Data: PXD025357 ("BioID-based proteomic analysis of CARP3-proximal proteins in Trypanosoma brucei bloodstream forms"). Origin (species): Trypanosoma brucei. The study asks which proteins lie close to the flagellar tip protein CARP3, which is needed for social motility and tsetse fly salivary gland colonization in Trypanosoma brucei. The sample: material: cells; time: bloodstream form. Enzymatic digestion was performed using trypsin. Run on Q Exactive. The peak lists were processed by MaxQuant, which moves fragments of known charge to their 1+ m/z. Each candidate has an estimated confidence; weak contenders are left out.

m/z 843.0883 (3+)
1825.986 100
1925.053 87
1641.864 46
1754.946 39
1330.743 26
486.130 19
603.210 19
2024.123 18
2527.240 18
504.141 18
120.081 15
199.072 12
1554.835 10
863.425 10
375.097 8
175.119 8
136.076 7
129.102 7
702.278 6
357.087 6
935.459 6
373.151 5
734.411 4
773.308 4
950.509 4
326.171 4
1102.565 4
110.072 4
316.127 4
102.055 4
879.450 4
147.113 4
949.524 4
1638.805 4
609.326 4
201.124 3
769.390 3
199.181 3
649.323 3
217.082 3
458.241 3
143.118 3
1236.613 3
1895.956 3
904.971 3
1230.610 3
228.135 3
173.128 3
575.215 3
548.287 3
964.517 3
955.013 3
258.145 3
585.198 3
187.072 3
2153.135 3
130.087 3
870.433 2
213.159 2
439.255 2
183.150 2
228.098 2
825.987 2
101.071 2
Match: C[+39.9949]SGSEVVALSSHPQRPFVFAAAAR - 0.35; or anything else - 0.65
Measured neutral mass: 2526.243 Da
Ions assigned: [(101.071, "immonium Q"), (102.055, "immonium E"), (110.072, "immonium H"), (120.081, "immonium F"), (173.128, "internal LS-CO"), (175.119, "y1"), (199.072, "internal SE-H2O"), (201.124, "internal LS"), (217.082, "internal SE"), (357.087, "b4-H2O"), (375.097, "b4"), (486.130, "b5-H2O"), (504.141, "b5"), (575.215, "a6"), (585.198, "b6-H2O"), (603.210, "b6"), (702.278, "b7"), (734.411, "y13²⁺"), (773.308, "b8"), (949.524, "y9"), (1330.743, "y12"), (1554.835, "y14"), (1641.864, "y15"), (1754.946, "y16"), (1825.986, "y17"), (1925.053, "y18"), (2024.123, "y19"), (2527.240, "precursor")]